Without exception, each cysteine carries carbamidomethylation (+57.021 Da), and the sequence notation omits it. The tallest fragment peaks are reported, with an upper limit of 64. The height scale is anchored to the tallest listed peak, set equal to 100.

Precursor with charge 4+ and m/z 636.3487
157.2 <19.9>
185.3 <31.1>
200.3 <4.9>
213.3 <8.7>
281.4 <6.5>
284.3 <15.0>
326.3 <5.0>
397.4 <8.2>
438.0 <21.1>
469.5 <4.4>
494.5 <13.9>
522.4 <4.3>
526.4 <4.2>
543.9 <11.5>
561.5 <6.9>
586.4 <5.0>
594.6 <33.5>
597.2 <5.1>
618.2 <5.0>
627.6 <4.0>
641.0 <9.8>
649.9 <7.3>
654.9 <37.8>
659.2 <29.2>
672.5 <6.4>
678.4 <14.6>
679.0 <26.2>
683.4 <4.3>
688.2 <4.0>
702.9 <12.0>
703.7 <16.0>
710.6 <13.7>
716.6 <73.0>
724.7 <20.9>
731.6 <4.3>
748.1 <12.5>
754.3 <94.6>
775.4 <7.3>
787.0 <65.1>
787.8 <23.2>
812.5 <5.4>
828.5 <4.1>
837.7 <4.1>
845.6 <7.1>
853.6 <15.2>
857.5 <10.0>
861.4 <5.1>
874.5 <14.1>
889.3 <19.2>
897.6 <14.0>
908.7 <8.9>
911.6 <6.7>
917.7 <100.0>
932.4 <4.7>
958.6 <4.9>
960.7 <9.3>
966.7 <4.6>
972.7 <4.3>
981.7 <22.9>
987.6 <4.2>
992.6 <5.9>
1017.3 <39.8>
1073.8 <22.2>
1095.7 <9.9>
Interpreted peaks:
y4+	561.5
y4++	281.4
y7+	874.5
y7++	438.0
y8+	987.6
y8++	494.5
y9++	543.9
y10++	594.6
y11++	659.2
y12++	724.7
y14++	853.6
y15++	889.3
y16++	917.7
y17++	981.7
y17+++	654.9
y18++	1017.3
y19++	1073.8
y21+++	787.0
b2+	185.3
b3+	284.3
b4+	397.4
b9+	837.7
b10+	966.7
b11+	1095.7
y7-NH3+	857.5
y11-H2O++	649.9
y16-H2O++	908.7
y17-H2O++	972.7
a2+ or y1-H2O+	157.2
Hits:
  ALVILAKGAEEMETVIPTDVMRR	99%
Molecular formula: C110H192N30O34S2; Calculated mass: 2541.3659 Da; Explained intensity: 58%; Bonds covered: 16 of 22; Source protein: protein deglycase (PARK7, A0A6J0U6X8); Observed mass: 2541.366 Da

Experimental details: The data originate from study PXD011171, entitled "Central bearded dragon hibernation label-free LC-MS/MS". Sample origin: Pogona vitticeps. The protease here was trypsin. The spectra were recorded on Orbitrap Fusion Lumos. Fragments were measured at unit resolution, so match them within 0.5 m/z.